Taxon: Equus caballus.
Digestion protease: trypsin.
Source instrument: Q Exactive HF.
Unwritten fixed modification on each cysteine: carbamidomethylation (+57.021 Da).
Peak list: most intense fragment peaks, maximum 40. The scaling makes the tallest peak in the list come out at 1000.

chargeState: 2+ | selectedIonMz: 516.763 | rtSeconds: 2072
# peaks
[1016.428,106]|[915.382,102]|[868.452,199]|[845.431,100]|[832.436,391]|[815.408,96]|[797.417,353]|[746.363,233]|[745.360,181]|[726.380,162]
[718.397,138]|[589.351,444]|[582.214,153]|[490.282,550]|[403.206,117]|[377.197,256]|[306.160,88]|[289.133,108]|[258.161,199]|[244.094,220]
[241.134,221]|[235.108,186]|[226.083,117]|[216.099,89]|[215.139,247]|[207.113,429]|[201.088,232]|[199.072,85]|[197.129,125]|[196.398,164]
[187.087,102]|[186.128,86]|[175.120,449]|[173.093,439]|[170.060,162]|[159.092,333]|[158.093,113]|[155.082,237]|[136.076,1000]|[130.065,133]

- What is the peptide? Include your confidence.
  AENEVLAMR [secure]

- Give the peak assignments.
  158.093 y(1)-NH3
173.093 a(2)
175.120 y(1)
201.088 b(2)
289.133 y(2)-NH3
306.160 y(2)
377.197 y(3)
490.282 y(4)
589.351 y(5)
718.397 y(6)
815.408 y(7)-NH3
832.436 y(7)